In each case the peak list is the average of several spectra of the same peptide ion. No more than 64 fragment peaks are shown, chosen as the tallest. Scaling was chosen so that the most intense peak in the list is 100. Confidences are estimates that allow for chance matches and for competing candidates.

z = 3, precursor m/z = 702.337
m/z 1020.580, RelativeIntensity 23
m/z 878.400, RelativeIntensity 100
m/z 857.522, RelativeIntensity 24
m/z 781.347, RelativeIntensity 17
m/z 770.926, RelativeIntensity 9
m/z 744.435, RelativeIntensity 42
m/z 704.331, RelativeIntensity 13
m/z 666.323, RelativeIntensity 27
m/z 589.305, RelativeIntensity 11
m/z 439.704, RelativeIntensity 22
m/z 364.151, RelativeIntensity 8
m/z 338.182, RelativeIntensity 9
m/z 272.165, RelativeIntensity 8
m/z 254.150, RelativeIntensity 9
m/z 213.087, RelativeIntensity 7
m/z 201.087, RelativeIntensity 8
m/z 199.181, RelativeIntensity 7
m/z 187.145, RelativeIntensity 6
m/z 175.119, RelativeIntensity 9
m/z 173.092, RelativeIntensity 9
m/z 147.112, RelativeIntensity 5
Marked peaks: 175.119 [y1], 338.182 [y2], 666.323 [y5], 781.347 [y6], 878.400 [y7], 439.704 [y7++], 201.087 [b2], 364.151 [b3], 173.092 [a2], 213.087 [internal PD]
Candidate sequences:
* AEYVFNNLYIPDAQEYR 0.90
Mods: none; Formula: C97H137N23O30; Calculated mass: 2103.9902 Da; Share of listed intensity explained: 58%; Source protein: ABC transporter ATP-binding/permease protein YojI (yojI, P33941)

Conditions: Source species: Escherichia coli. Fragmentation: HCD.